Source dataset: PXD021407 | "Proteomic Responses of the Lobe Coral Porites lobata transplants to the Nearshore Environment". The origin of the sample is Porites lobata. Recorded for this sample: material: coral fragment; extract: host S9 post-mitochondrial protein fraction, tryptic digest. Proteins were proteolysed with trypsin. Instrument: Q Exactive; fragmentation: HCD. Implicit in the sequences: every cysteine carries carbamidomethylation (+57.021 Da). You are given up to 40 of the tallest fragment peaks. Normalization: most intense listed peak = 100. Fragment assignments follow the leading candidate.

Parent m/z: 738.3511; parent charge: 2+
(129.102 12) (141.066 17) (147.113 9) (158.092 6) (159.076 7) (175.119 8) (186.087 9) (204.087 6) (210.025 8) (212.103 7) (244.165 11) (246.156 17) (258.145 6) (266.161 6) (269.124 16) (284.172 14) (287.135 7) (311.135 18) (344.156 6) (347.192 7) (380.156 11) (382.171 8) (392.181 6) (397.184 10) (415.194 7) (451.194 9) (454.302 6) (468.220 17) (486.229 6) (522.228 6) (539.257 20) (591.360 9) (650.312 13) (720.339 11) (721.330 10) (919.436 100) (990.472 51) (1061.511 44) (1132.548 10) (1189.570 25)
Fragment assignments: {"y9": 919.436, "y10": 990.472, "y11": 1061.511, "y13": 1189.570, "b7-H2O": 539.257, "b2-H2O": 141.066, "b6-H2O": 468.220, "b3-H2O": 269.124, "y14-H2O^2": 650.312, "y1-H2O": 129.102, "y2": 244.165, "b5-H2O": 397.184, "y7": 721.330, "y12": 1132.548, "int(QG)": 186.087, "y1": 147.113, "b3": 287.135, "b2": 159.076, "b5": 415.194, "b4": 344.156, "int(QG-CO)": 158.092, "b6": 486.229}
Proposed sequence: GTQGAAAPTESSSSPK
Assignment confidence: almost certain
Other contenders: n/a
Mods: none
Chemical formula: C59H98N18O26
Monoisotopic mass: 1474.6900 Da
Precursor mass error: -1.6 ppm
Explained intensity: 72%
Protein match: Signal recognition particle subunit SRP72 (PLOB_00002999, A0ABN8N6Q0)
Protein positions: 606-621
Neutral mass: 1474.688 Da
Stretches of unproven order: G1-T2, P8-T9, E10-S14